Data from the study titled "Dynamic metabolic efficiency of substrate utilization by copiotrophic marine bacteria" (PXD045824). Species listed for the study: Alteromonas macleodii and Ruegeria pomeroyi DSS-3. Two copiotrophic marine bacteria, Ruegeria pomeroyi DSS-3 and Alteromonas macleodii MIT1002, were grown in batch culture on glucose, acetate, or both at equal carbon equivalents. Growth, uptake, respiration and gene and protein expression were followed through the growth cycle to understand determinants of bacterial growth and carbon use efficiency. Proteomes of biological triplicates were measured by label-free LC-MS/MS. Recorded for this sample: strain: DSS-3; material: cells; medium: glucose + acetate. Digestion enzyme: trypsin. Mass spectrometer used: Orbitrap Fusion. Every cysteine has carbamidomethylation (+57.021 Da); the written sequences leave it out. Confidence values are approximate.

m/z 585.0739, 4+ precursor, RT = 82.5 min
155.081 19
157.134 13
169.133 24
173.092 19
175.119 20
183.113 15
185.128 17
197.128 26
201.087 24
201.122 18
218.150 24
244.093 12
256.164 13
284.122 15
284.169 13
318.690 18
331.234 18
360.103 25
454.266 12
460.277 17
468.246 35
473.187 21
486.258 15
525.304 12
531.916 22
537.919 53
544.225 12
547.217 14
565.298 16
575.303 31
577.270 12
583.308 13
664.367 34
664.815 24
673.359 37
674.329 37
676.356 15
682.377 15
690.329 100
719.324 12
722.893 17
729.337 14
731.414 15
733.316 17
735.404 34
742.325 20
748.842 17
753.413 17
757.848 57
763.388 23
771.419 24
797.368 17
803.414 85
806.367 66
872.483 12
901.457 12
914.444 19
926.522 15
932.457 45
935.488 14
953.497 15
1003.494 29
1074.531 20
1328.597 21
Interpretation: VGLKPDVADRLPAELSGGMQKR 60%; else something else 40%
Precursor neutral mass: 2336.266 Da
Matched peaks: 763.388 -> y7, 175.119 -> y1, 722.893 -> b14-NH3++, 731.414 -> b14++, 676.356 -> y6
Probably mixed in: EVKEPVAAEIDDELAK/3 at m/z 585.97, with 218.150 -> y2, 331.234 -> y3, 460.277 -> y4, 486.258 -> b4, 575.303 -> y5, 583.308 -> b5, 682.377 -> b6, 690.329 -> y6, 753.413 -> b7, 803.414 -> y7, 932.457 -> y8, 953.497 -> b9, 1003.494 -> y9, 1074.531 -> y10